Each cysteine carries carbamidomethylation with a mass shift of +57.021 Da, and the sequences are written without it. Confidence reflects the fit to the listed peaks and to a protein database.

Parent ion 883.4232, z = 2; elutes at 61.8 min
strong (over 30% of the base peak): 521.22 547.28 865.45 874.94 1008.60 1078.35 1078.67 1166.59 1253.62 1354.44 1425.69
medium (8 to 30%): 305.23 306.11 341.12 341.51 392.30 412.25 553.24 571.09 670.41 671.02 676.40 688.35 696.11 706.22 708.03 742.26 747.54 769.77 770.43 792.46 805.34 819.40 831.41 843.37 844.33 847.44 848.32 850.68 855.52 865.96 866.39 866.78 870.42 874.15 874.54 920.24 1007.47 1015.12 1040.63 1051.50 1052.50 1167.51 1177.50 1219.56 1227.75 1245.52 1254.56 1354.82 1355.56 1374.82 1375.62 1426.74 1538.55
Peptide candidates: {"NLIATSDS[Formyl]GSSAIESGTK": "75%", "NLIATSDSGS[Formyl]SAIESGTK": "10%", "other": "15%"}
Same sequence; the site is what is uncertain.
Organism: Prymnesium parvum; Observed mass: 1764.832 Da
Ion assignments for the first candidate: 305.23 (y3) | 392.30 (y4) | 521.22 (y5) | 792.46 (y8) | 1051.50 (y11) | 1166.59 (y12) | 1253.62 (y13) | 1354.44 (y14) | 1425.69 (y15) | 1538.55 (y16) | 341.12 (b3) | 412.25 (b4) | 1245.52 (b13) | 1374.82 (b14) | 688.35 (y7-NH3) | 870.42 (b9-NH3) | 1227.75 (b13-H2O) | 874.54 (precursor-H2O++) | 1167.51 (y12 isotope) | 1254.56 (y13 isotope) | 1426.74 (y15 isotope)

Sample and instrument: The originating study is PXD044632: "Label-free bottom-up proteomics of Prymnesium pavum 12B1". Sample species: Prymnesium parvum. Recorded for this sample: strain: 12B1; material: lyophilized cell pellet; extract: tryptic peptides (urea/SDS lysate). The digest was prepared with trypsin. Fragmentation: CID; instrument: Orbitrap Fusion. The fragment scans are low resolution (about ±0.5 m/z).